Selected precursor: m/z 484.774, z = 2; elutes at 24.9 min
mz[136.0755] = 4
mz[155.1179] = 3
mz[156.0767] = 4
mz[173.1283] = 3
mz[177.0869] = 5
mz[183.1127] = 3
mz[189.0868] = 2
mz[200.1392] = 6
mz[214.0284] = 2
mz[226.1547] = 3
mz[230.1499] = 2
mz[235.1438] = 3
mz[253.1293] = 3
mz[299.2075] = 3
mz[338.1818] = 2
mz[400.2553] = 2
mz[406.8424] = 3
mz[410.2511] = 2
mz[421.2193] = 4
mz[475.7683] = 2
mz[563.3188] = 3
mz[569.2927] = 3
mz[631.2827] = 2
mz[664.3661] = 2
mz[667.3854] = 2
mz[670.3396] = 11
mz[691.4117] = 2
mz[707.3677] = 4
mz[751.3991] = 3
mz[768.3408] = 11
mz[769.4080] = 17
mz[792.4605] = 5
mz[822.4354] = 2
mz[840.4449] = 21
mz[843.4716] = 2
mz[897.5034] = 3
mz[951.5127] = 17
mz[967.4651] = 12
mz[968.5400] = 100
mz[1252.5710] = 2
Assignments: 177.0869 [y2], 569.2927 [y5], 670.3396 [y6], 769.4080 [y7], 840.4449 [y8], 200.1392 [b2], 299.2075 [b3], 400.2553 [b4], 691.4117 [b6], 792.4605 [b7], 751.3991 [y7-18], 822.4354 [y8-18], 183.1127 [b2-17], 475.7683 [precursor-18(2+)], 968.5400 [precursor], 136.0755 [immonium Y]
Peptide matches:
1. KAVTKYTSA (prob. 0.99)
Bond coverage: 6 of 8 | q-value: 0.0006 | Measured neutral mass: 967.533 Da | Order not fixed by the main ion series: K5-Y6, S8-A9

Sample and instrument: The study covers Homo sapiens and Human immunodeficiency virus 1. The peptides were analyzed without enzymatic digestion. The peptides were measured on Q Exactive HF.